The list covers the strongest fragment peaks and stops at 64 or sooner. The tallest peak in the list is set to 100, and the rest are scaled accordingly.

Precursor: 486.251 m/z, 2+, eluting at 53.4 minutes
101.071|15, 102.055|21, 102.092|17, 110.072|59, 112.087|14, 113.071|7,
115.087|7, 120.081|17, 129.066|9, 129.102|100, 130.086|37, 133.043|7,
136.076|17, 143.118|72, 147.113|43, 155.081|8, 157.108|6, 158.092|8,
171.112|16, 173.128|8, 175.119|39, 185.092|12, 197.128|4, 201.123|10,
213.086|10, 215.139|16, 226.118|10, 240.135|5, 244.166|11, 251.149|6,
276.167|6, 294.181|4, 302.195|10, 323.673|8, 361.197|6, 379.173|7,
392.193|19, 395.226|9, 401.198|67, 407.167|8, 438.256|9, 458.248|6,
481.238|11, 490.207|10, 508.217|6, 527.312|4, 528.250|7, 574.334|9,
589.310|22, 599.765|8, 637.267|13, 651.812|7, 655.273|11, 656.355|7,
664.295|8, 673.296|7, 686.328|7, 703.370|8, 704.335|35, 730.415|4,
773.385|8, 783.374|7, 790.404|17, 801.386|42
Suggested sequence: AVPDGHTFK
P(correct): 99%
Alternative assignments: none
Protein match: Centrosomal protein of 76 kDa (CEP76, Q8TAP6) | Position in protein: 586-594 | Precursor neutral mass: 970.487 Da | Order not fixed by the main ion series: A1-V2, G5-H6
Peak identities:
101.071|15 none, 102.055|21 none, 102.092|17 none, 110.072|59 immonium H, 112.087|14 none, 113.071|7 none,
115.087|7 none, 120.081|17 immonium F, 129.066|9 none, 129.102|100 y1-H2O, 130.086|37 y1-NH3, 133.043|7 none,
136.076|17 none, 143.118|72 a2, 147.113|43 y1, 155.081|8 none, 157.108|6 none, 158.092|8 none,
171.112|16 b2, 173.128|8 none, 175.119|39 none, 185.092|12 internal PD-CO, 197.128|4 internal VP, 201.123|10 none,
213.086|10 internal PD, 215.139|16 none, 226.118|10 none, 240.135|5 none, 244.166|11 none, 251.149|6 none,
276.167|6 none, 294.181|4 y2, 302.195|10 none, 323.673|8 none, 361.197|6 none, 379.173|7 none,
392.193|19 y7-H2O^2, 395.226|9 y3, 401.198|67 y7^2, 407.167|8 internal PDGH, 438.256|9 none, 458.248|6 none,
481.238|11 none, 490.207|10 none, 508.217|6 internal PDGHT, 527.312|4 none, 528.250|7 none, 574.334|9 none,
589.310|22 y5, 599.765|8 none, 637.267|13 none, 651.812|7 none, 655.273|11 none, 656.355|7 none,
664.295|8 none, 673.296|7 none, 686.328|7 y6-H2O, 703.370|8 none, 704.335|35 y6, 730.415|4 none,
773.385|8 none, 783.374|7 y7-H2O, 790.404|17 none, 801.386|42 y7

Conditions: The origin of the sample is Homo sapiens. Conditions of this sample: material: ejaculated spermatozoa. Cleaved with trypsin. Fragmentation type: HCD.